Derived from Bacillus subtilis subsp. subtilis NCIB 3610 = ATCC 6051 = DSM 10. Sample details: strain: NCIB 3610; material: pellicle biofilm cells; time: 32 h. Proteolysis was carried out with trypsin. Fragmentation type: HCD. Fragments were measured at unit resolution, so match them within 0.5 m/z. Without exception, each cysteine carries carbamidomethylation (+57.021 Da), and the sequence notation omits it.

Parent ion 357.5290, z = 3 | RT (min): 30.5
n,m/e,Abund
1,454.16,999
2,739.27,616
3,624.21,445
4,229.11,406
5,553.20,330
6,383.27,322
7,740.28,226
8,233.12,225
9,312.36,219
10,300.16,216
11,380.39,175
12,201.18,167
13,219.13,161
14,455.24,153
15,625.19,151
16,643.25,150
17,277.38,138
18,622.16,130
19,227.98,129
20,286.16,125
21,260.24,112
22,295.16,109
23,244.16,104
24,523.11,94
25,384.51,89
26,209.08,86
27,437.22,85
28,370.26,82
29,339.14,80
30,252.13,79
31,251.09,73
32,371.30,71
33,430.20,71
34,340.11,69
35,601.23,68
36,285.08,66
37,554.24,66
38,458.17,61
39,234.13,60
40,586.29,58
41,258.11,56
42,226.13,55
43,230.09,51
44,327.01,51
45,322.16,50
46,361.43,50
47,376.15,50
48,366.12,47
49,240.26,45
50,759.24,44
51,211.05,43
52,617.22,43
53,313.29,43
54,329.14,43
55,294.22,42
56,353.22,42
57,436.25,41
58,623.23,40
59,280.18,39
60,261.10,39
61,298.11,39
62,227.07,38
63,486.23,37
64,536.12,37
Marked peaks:
mz,ion
383.27,y3 +AHR
454.16,y4 +A
553.20,y5 +V
277.38,y5²⁺
624.21,y6 +A
209.08,y6³⁺
739.27,y7 +D
370.26,y7²⁺
219.13,b2 +AF
617.22,b6
759.24,b8 +AA
380.39,b8²⁺
295.16,y2-NH3
437.22,y4-NH3
300.16,b6-H2O²⁺
455.24,y4 M+1
554.24,y5 M+1
625.19,y6 M+1
740.28,y7 M+1
Peptide call: AFIDAVAAHR
Estimated confidence: very strong
Modifications: none
Chemical formula: C48H75N15O13
Theoretical neutral mass: 1069.5669 Da
Explained intensity: 55%
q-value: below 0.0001
Source protein: Catalase-2 (katE, P42234)
Residues: 671-680
Observed mass: 1069.565 Da